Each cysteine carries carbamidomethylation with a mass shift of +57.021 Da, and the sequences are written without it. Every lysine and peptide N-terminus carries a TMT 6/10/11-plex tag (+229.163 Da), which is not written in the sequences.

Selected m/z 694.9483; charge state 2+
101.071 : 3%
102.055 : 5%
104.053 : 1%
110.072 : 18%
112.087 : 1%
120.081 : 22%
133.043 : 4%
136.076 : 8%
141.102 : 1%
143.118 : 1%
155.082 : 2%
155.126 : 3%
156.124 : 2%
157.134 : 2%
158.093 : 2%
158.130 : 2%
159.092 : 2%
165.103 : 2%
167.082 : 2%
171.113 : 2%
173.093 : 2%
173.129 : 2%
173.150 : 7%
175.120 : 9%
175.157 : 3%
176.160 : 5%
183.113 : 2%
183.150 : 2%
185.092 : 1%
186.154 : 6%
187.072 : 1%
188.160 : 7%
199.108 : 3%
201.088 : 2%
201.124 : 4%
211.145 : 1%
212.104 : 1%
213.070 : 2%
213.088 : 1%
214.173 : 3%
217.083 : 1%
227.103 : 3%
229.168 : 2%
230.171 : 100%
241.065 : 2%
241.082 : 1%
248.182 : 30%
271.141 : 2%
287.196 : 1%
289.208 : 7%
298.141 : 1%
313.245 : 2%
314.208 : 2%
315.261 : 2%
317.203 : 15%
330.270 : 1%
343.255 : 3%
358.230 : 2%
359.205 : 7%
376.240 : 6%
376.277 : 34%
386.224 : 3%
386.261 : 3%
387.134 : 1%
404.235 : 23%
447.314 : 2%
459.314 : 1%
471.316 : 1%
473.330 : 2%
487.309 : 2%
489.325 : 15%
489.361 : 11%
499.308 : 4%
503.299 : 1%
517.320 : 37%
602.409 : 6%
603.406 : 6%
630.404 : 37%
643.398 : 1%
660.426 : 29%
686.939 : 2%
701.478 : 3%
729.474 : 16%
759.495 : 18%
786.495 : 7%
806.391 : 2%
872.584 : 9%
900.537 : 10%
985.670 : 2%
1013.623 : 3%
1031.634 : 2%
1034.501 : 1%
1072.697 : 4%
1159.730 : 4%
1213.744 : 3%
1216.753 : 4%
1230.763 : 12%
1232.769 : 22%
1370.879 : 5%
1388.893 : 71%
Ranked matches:
1. SSLLVGNLK	firm
PTMs: only the fixed ones
Precursor mass error: +1.2 ppm
Share of listed intensity explained: 63%
Cleavages seen: 8 of 8
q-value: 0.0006
Peak assignments:
- whole tag, 230.171
- internal-VGN, 271.141
- a1, 289.208
- internal-SLL, 314.208
- b1, 317.203
- a2, 376.240
- y1, 376.277
- b2-H2O, 386.224
- b2, 404.235
- a3, 489.325
- y2, 489.361
- b3-H2O, 499.308
- b3, 517.320
- a4, 602.409
- y3, 603.406
- b4, 630.404
- y4-NH3, 643.398
- y4, 660.426
- a5, 701.478
- b5, 729.474
- y5, 759.495
- b6, 786.495
- y6, 872.584
- b7, 900.537
- y7, 985.670
- b8, 1013.623
- y8, 1072.697
- precursor, 1388.893

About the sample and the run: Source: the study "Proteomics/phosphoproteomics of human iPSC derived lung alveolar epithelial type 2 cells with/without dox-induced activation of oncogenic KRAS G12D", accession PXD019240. Source species: Homo sapiens. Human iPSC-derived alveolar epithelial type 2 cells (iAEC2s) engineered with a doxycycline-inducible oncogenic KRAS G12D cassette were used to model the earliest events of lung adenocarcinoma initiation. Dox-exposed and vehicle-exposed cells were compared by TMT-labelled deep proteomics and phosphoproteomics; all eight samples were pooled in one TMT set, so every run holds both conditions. Conditions of this sample: strain: iPSC line with NKX2-1 GFP and SFTPC tdTomato reporters; material: iPSC-derived alveolar epithelial type 2 cells; genotype: doxycycline-inducible KRAS G12D in AAVS1; extract: whole proteome; tmt mix: doxycycline vs vehicle. The proteins were cleaved with trypsin. The mass spectrometer was Q Exactive HF-X. Peaks come from MaxQuant's processed lists, in which most multiply charged fragments are given as 1+.